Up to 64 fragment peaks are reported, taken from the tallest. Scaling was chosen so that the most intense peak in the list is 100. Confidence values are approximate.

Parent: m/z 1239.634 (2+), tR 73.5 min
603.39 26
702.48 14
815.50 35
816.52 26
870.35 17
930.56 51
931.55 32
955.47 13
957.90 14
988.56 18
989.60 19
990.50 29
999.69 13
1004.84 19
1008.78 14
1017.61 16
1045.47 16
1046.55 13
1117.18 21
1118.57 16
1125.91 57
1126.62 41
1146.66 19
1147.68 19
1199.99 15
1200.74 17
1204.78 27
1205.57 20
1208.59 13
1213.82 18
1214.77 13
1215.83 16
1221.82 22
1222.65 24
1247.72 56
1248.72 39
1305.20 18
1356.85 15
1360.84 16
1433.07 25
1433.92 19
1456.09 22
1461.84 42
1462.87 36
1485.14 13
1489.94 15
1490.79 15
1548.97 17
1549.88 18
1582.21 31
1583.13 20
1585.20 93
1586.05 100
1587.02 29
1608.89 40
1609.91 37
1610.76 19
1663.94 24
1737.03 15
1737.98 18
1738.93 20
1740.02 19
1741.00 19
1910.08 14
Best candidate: IDLEVGDKFTITTDDIVGNQER, probable, 90%
PTMs: none | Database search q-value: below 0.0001 | Measured neutral mass: 2477.253 Da | Stretches of unproven order: I1-D2, L3-E4, V5-D7, G18-R22
Fragment assignments:
y20^2: 1125.91
y11: 1247.72
y8: 930.56
y13: 1461.84
y14: 1608.89
y11 isotope: 1248.72
y14 isotope: 1609.91
y13 isotope: 1462.87
y7: 815.50
y8 isotope: 931.55
y5: 603.39
b15: 1663.94
a9: 989.60
y18^2: 1004.84
y10: 1146.66
b11-18: 1213.82
y15 isotope: 1737.98
b14 isotope: 1549.88
b14: 1548.97
y12: 1360.84
y9: 1045.47
b9: 1017.61
b10: 1118.57
y15: 1737.03
y6: 702.48
b9-18: 999.69
y9 isotope: 1046.55

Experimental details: The origin of the sample is Cutibacterium granulosum DSM 20700. The protease used was trypsin. The peptide ions were fragmented by CID; the mass spectrometer was Orbitrap Fusion Lumos. Fragment m/z values are accurate only to about 0.5.